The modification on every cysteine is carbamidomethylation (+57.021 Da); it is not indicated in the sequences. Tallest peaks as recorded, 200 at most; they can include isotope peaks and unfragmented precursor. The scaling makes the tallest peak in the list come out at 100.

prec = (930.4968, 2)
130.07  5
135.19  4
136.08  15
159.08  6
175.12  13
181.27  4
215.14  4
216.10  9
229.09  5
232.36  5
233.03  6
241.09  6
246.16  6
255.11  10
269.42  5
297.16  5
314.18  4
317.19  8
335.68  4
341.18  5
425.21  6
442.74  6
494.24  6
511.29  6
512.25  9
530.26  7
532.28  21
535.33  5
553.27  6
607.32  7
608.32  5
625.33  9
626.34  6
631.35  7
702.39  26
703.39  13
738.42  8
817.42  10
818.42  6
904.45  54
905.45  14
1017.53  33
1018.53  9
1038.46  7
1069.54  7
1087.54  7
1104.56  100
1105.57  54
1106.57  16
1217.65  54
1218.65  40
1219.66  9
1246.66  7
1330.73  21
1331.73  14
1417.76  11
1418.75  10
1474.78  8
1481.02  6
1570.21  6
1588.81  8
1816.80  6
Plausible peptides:
#1 TGLGGGSLLSLSDAVSQAAR (confidence 99%)
Modifications: none | Elemental formula: C77H134N24O29 | Monoisotopic mass: 1858.9749 Da | Intensity explained: 78% | Protein: BCL2-associated athanogene 6 (LOC127367323, A0A8C4GNN7) | Order taken from the database: T1-G2, L3-G5, S16-Q17
Annotation: y1 +R = 175.12 | y2 +A = 246.16 | y3 +A = 317.19 | y5 +SQ = 532.28 | y6 +V = 631.35 | y7 +A = 702.39 | y8 +D = 817.42 | y9 +S = 904.45 | y10 +L = 1017.53 | y11 +S = 1104.56 | y12 +L = 1217.65 | y13 +L = 1330.73 | y14 +S = 1417.76 | y15 +G = 1474.78 | b2 +TG = 159.08 | b7 = 530.26 | y11-NH3 = 1087.54 | b6-H2O = 425.21 | b7-H2O = 512.25 | b8-H2O = 625.33 | b9-H2O = 738.42 | internal-SQ = 216.10 | b8-H2O M+1 = 626.34 | y7 M+1 = 703.39 | y8 M+1 = 818.42 | y9 M+1 = 905.45 | y10 M+1 = 1018.53 | y11 M+1 = 1105.57 | y11 M+2 = 1106.57 | y12 M+1 = 1218.65 | y12 M+2 = 1219.66 | y13 M+1 = 1331.73 | y14 M+1 = 1418.75

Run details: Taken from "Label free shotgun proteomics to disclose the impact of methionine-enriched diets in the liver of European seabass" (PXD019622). The origin of the sample is Dicentrarchus labrax. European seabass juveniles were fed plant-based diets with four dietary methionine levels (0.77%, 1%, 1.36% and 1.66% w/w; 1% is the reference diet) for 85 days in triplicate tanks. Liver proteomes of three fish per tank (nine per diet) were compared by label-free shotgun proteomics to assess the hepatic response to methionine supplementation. Recorded for this sample: material: liver; time: 85 days of feeding. The proteins were cleaved with trypsin. The instrument in this experiment was Q Exactive.